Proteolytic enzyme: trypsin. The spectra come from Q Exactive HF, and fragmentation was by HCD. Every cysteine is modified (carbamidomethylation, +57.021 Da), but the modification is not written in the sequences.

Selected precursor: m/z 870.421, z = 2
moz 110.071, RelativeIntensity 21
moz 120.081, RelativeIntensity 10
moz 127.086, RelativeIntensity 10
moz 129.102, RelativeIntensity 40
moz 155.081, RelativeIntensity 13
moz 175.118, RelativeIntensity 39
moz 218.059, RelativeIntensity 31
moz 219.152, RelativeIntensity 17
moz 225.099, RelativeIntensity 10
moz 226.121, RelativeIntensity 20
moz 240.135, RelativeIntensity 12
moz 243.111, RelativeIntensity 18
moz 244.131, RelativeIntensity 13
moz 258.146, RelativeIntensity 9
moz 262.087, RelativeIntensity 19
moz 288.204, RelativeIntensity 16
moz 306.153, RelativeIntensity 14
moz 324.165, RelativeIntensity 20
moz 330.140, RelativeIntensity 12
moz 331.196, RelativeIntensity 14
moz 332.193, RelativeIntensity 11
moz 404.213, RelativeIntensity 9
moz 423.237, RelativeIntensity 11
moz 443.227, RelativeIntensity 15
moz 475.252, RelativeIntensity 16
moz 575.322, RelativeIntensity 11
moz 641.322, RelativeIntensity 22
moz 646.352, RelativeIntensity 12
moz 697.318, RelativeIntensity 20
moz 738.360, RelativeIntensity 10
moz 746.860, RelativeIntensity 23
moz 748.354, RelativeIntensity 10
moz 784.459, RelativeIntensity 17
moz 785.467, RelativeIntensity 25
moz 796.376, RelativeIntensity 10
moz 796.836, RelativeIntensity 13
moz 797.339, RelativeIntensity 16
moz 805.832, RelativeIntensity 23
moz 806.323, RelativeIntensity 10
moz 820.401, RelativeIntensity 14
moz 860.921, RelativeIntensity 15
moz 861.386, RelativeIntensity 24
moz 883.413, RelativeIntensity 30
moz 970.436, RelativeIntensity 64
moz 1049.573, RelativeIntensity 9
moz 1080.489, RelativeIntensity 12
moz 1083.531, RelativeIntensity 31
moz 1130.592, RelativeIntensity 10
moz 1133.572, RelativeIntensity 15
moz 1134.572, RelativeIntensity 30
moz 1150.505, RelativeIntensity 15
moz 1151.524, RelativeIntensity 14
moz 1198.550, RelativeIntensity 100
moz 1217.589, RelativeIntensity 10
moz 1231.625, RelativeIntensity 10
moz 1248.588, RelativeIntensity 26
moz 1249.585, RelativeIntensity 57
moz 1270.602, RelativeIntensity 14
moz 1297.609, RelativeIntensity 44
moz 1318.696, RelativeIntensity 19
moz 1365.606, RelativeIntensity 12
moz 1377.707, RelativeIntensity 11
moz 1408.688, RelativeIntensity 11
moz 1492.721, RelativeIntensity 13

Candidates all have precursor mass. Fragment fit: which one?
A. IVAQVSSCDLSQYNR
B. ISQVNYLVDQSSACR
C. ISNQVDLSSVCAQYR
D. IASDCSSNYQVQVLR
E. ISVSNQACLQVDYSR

ISNQVDLSSVCAQYR, choice C. Matches (b and y ions) = 1 for A, 2 for B, 9 for C, 2 for D and 1 for E.

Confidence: 0.99
Fragment matches: 1198.55 -> y10, 970.44 -> y8, 1297.61 -> y11, 175.12 -> y1, 1083.53 -> y9, 883.41 -> y7, 697.32 -> y5, 443.23 -> b4, 330.14 -> SNQ internal, 796.38 -> y6